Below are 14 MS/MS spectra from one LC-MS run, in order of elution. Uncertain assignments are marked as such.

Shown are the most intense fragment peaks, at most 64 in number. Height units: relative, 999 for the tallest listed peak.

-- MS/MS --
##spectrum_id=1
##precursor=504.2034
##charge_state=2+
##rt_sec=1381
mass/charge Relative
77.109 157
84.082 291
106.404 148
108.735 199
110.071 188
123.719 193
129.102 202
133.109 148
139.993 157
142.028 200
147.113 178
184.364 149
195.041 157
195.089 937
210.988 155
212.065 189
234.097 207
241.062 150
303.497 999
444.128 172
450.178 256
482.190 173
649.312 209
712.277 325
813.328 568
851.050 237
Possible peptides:
1) GHTFDNC[+58.0055]R (confidence 0.90)
Species: Drosophila melanogaster
Fragment ions: 110.071 [immonium H], 195.089 [b2], 450.178 [y3], 712.277 [y5], 813.328 [y6]

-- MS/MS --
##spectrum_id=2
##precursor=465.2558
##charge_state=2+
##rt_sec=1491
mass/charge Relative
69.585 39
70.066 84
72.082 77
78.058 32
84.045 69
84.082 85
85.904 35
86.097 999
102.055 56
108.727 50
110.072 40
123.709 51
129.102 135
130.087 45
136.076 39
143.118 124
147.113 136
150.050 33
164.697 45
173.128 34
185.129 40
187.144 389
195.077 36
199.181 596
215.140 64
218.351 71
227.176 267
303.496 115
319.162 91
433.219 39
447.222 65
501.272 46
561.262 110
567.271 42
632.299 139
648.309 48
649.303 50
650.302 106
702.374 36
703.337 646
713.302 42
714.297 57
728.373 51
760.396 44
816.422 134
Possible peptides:
1) ILAANGAGDK (confidence 0.99)
PTMs: none
Species: Drosophila melanogaster
Residues the ladder does not order: G6-A7, G8-D9
Fragment ions: 84.082 [immonium K-NH3], 86.097 [immonium L/I], 129.102 [y1-H2O], 130.087 [y1-NH3], 147.113 [y1], 185.129 [int. LA], 199.181 [a2], 227.176 [b2], 319.162 [y3], 447.222 [y5], 561.262 [y6], 632.299 [y7], 703.337 [y8], 816.422 [y9]

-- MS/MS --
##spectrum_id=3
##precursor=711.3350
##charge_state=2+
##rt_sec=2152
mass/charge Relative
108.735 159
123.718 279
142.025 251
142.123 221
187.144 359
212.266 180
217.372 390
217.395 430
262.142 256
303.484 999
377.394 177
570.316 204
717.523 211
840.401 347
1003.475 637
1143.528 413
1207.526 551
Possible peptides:
1) ITGM[+15.9949]YQSSYLDK (confidence 0.90)
PTMs: oxidation on M4
Residues the ladder does not order: I1-T2, G3-M4, Q6-L10, D11-K12
Fragment ions: 187.144 [a2], 262.142 [y2], 840.401 [y7], 1003.475 [y8], 1143.528 [y10-CH4SO], 1207.526 [y10]

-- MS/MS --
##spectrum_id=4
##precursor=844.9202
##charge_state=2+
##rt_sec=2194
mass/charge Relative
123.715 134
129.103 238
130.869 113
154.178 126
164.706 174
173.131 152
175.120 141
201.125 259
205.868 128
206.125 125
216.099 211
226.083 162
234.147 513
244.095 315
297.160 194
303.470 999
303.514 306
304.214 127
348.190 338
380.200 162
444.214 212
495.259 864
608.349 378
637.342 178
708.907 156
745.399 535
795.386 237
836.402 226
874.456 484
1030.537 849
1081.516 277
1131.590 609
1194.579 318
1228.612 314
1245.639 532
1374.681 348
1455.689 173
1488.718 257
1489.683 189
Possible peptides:
1) VTNENTGVEHIFNSK (confidence 0.99)
PTMs: none
Species: Drosophila melanogaster
Residues the ladder does not order: G7-V8, S14-K15
Fragment ions: 129.103 [y1-H2O], 173.131 [a2], 201.125 [b2], 216.099 [int. TN], 226.083 [int. NE-H2O], 234.147 [y2], 244.095 [int. NE], 297.160 [b3-H2O], 348.190 [y3], 444.214 [b4], 495.259 [y4], 608.349 [y5], 745.399 [y6], 795.386 [y14++], 836.402 [precursor-NH3++], 874.456 [y7], 1030.537 [y9], 1081.516 [b10], 1131.590 [y10], 1194.579 [b11], 1228.612 [y11-NH3], 1245.639 [y11], 1374.681 [y12], 1455.689 [b13], 1488.718 [y13]

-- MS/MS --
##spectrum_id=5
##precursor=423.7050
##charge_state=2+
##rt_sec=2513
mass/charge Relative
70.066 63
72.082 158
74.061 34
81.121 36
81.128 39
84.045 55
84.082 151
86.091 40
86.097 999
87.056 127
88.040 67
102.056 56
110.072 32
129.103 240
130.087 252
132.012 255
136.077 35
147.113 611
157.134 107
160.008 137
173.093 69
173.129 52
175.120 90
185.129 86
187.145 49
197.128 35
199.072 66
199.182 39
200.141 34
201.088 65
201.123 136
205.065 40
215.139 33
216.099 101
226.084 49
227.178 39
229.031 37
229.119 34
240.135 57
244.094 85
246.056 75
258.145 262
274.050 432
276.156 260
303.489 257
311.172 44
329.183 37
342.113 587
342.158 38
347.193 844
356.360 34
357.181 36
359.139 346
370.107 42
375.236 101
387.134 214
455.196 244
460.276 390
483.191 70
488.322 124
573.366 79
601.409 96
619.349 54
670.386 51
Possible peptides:
1) AGC[+58.0055]PLAEK (confidence 0.90)
Species: Drosophila melanogaster
Fragment ions: 70.066 [immonium P], 84.045 [immonium E-H2O], 84.082 [immonium K-NH3], 86.097 [immonium L/I], 102.056 [immonium E], 129.103 [y1-H2O], 130.087 [y1-NH3], 147.113 [y1], 157.134 [int. LA-CO], 173.093 [int. AE-CO], 185.129 [int. LA], 201.088 [int. AE], 258.145 [y2-H2O], 276.156 [y2], 329.183 [y3-H2O], 347.193 [y3], 359.139 [a4], 387.134 [b4], 460.276 [y4]

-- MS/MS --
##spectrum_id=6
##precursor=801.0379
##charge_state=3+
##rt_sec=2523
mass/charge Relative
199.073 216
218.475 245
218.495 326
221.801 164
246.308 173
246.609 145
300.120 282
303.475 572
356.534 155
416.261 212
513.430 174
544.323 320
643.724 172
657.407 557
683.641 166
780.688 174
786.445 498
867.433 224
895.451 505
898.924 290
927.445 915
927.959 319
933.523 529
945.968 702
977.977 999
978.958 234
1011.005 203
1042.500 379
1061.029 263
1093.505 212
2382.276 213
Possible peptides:
1) ESTETGSERETNM[+15.9949]FELQQLR (confidence 0.90)
PTMs: oxidation on M13
Species: Drosophila melanogaster
Residues the ladder does not order: E1-T3, S7-M13, Q18-R20
Fragment ions: 199.073 [b2-H2O], 300.120 [b3-H2O], 416.261 [y3], 544.323 [y4], 657.407 [y5], 786.445 [y6], 895.451 [y15-CH4SO++], 898.924 [y14++], 927.445 [y15++], 933.523 [y7], 945.968 [y16-CH4SO++], 977.977 [y16++], 1042.500 [y17++]

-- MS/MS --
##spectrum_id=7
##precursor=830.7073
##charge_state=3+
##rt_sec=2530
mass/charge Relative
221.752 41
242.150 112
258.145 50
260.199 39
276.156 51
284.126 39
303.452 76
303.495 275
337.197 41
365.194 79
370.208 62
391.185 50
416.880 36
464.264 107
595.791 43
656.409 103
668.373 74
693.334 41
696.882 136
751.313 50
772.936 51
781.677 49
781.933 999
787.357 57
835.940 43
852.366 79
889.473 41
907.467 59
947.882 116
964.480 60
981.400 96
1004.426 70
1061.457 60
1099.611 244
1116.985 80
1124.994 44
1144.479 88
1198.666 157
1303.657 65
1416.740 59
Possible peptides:
1) IQQLLHIC[+58.0055]SDHYETSSADDEK (confidence 0.90)
Species: Drosophila melanogaster
Fragment ions: 242.150 [b2], 258.145 [y2-H2O], 276.156 [y2], 370.208 [b3], 391.185 [y3], 751.313 [y7], 852.366 [y8], 947.882 [y16++], 981.400 [y9], 1004.426 [y17++], 1124.994 [y19++], 1144.479 [y10]

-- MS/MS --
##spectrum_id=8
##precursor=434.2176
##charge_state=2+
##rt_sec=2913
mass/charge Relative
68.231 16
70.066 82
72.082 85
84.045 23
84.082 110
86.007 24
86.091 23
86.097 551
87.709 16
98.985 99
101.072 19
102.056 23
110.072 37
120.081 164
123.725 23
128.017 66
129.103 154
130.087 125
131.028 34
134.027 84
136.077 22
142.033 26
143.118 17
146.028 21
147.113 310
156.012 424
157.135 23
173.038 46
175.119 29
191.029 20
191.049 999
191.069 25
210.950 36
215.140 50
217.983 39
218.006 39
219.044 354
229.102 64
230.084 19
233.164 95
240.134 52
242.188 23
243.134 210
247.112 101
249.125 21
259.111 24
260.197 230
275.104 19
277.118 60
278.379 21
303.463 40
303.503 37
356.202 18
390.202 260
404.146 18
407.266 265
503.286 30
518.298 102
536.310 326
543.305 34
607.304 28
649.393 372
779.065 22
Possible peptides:
1) GC[+58.0055]LEFLK (confidence 0.90)
Species: Drosophila melanogaster
Fragment ions: 84.045 [immonium E-H2O], 84.082 [immonium K-NH3], 86.097 [immonium L/I], 102.056 [immonium E], 120.081 [immonium F], 129.103 [y1-H2O], 130.087 [y1-NH3], 147.113 [y1], 191.049 [a2], 215.140 [int. LE-CO], 219.044 [b2], 242.188 [y2-H2O], 243.134 [int. LE], 247.112 [int. C[+58.0055]L-CO], 249.125 [int. EF-CO], 260.197 [y2], 275.104 [int. C[+58.0055]L], 277.118 [int. EF], 390.202 [int. LEF], 404.146 [int. C[+58.0055]LE], 407.266 [y3], 503.286 [int. LEFL], 518.298 [y4-H2O], 536.310 [y4], 649.393 [y5]

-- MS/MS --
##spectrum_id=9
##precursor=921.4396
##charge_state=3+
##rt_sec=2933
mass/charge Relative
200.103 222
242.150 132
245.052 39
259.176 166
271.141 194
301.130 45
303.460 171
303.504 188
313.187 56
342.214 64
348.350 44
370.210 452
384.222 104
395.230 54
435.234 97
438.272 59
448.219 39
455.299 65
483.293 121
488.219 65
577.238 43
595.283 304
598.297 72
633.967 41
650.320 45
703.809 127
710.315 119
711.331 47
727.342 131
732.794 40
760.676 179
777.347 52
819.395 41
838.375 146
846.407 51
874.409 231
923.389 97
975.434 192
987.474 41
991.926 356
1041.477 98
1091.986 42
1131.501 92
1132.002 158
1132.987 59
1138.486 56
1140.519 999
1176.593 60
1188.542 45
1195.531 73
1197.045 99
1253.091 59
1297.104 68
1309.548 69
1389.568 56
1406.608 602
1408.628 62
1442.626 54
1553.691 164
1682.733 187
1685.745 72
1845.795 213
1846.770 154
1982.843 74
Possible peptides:
1) VAAQIPTVHYEFPNGYHQDFGSER (confidence 0.99)
PTMs: none
Species: Drosophila melanogaster
Residues the ladder does not order: V1-A3, G21-R24
Fragment ions: 200.103 [int. AQ], 242.150 [b3], 271.141 [int. AAQ], 301.130 [int. HY], 313.187 [int. AQI], 342.214 [a4], 370.210 [b4], 384.222 [int. AAQI], 435.234 [int. PTVH], 448.219 [y4], 455.299 [a5], 483.293 [b5], 488.219 [y8++], 577.238 [int. HYEF], 595.283 [y5], 598.297 [int. PTVHY], 703.809 [y12++], 710.315 [y6], 727.342 [int. PTVHYE], 777.347 [y13++], 838.375 [y7], 923.389 [y15++], 975.434 [y8], 991.926 [y16++], 1041.477 [y17++], 1091.986 [y18++], 1131.501 [y19-H2O++], 1132.002 [y19-NH3++], 1138.486 [y9], 1140.519 [y19++], 1188.542 [y20-NH3++], 1195.531 [y10], 1197.045 [y20++], 1309.548 [y11], 1389.568 [y12-NH3], 1406.608 [y12], 1553.691 [y13], 1682.733 [y14], 1845.795 [y15], 1982.843 [y16]

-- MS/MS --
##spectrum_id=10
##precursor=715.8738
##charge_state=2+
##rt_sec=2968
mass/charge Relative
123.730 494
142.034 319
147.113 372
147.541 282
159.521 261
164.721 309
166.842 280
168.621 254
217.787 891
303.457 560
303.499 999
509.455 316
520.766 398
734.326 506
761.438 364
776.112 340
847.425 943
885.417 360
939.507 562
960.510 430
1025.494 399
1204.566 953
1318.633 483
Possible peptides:
1) ILDEILNEETNK (confidence 0.90)
PTMs: none
Species: Drosophila melanogaster
Residues the ladder does not order: D3-E4, N7-N11
Fragment ions: 147.113 [y1], 734.326 [y6], 847.425 [y7], 960.510 [y8], 1204.566 [y10]

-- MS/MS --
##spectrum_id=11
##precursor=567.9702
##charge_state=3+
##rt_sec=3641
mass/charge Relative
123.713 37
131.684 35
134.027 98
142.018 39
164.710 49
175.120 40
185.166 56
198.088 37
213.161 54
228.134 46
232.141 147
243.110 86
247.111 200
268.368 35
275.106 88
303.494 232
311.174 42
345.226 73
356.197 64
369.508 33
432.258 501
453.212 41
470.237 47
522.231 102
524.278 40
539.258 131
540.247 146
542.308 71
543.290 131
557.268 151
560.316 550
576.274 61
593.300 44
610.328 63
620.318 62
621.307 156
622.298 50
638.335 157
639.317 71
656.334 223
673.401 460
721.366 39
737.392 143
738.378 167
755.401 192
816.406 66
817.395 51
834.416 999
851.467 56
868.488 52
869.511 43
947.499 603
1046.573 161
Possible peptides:
1) QNLNSVVIC[+58.0055]LQSLGR (confidence 0.90)
Species: Drosophila melanogaster
Fragment ions: 175.120 [y1], 185.166 [int. VI-CO], 213.161 [int. VI], 228.134 [int. NL], 232.141 [y2], 243.110 [b2], 247.111 [int. IC[+58.0055]-CO], 275.106 [int. IC[+58.0055]], 345.226 [y3], 356.197 [b3], 432.258 [y4], 453.212 [b4-NH3], 470.237 [b4], 539.258 [b5-H2O], 540.247 [b5-NH3], 542.308 [y5-H2O], 543.290 [y5-NH3], 557.268 [b5], 560.316 [y5], 639.317 [b6-NH3], 656.334 [b6], 673.401 [y6], 737.392 [b7-H2O], 738.378 [b7-NH3], 755.401 [b7], 816.406 [y7-H2O], 817.395 [y7-NH3], 834.416 [y7], 851.467 [b8-NH3], 868.488 [b8], 947.499 [y8], 1046.573 [y9]

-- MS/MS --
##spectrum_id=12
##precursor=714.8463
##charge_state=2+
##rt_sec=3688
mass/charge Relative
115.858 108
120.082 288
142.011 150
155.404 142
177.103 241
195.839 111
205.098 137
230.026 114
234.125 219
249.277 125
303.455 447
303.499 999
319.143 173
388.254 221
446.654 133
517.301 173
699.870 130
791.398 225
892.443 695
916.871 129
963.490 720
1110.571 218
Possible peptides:
1) GFNFATC[+58.0055]LEGALK (confidence 0.90)
Species: Drosophila melanogaster
Fragment ions: 120.082 [immonium F], 177.103 [a2], 205.098 [b2], 319.143 [b3], 388.254 [y4], 517.301 [y5], 791.398 [y7], 892.443 [y8], 963.490 [y9], 1110.571 [y10]

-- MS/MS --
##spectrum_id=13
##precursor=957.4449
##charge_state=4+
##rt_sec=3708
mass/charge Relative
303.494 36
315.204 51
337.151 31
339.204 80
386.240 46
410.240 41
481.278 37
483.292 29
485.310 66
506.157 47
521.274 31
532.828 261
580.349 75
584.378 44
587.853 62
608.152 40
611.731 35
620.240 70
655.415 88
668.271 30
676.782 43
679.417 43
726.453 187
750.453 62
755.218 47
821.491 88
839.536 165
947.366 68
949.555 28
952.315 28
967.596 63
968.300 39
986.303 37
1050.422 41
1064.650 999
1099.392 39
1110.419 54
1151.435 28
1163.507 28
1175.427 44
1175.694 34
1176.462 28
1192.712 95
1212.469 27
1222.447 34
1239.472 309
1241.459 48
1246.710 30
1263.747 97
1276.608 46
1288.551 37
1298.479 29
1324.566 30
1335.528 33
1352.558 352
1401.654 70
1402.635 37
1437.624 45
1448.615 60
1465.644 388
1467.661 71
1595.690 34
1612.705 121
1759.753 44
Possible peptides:
1) MDNSGNNRYELLFM[+15.9949]DDDDSSGLEQPQIAAVVAAPK (confidence 0.50)
2) M[+15.9949]DNSGNNRYELLFMDDDDSSGLEQPQIAAVVAAPK (confidence 0.40)
These differ only in where the modification sits.
Species: Drosophila melanogaster
Fragment ions for the leading candidate: 315.204 [y3], 339.204 [int. PQI], 386.240 [y4], 410.240 [int. PQIA], 481.278 [int. PQIAA], 485.310 [y5], 532.828 [y11++], 580.349 [int. PQIAAV], 584.378 [y6], 655.415 [y7], 726.453 [y8], 839.536 [y9], 967.596 [y10], 1064.650 [y11], 1192.712 [y12]

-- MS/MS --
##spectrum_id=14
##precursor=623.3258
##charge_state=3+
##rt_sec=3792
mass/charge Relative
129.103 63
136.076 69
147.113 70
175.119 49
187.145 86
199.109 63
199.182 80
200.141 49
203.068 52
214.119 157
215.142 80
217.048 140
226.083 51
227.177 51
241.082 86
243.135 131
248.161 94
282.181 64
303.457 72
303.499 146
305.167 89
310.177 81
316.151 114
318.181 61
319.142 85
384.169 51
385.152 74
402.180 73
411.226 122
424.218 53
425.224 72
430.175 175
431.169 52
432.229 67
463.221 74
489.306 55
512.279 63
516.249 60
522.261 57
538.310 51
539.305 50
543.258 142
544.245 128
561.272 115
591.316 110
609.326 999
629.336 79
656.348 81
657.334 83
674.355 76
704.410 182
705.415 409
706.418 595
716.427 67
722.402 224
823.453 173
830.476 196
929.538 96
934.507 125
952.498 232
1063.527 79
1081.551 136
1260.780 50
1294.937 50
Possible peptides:
1) ENGFLILEETLPTYTK (confidence 0.99)
PTMs: none
Residues the ladder does not order: E1-L5
Fragment ions: 129.103 [y1-H2O], 136.076 [immonium Y], 147.113 [y1], 187.145 [int. TL-CO], 199.109 [int. PT], 199.182 [int. LI-CO], 215.142 [int. TL], 226.083 [b2-H2O], 227.177 [int. LI], 243.135 [int. LE], 248.161 [y2], 305.167 [y5++], 318.181 [int. GFL], 319.142 [int. NGF], 411.226 [y3], 430.175 [b4-H2O], 463.221 [int. PTYT], 512.279 [y4], 543.258 [b5-H2O], 544.245 [b5-NH3], 561.272 [b5], 591.316 [y5-H2O], 609.326 [y5], 656.348 [b6-H2O], 657.334 [b6-NH3], 674.355 [b6], 704.410 [y6-H2O], 722.402 [y6], 823.453 [y7], 952.498 [y8], 1063.527 [y9-H2O], 1081.551 [y9]

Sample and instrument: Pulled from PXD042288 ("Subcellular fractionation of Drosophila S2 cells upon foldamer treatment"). Material from Drosophila melanogaster was analysed. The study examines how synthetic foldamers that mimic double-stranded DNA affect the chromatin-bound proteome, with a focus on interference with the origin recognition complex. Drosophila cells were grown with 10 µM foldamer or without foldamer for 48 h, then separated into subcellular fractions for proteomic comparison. Sample details: material: cultured cells; medium: Schneider's Drosophila medium; time: 48 h. For digestion, trypsin was used. The mass spectrometer used was Q Exactive HF, with HCD as the fragmentation method.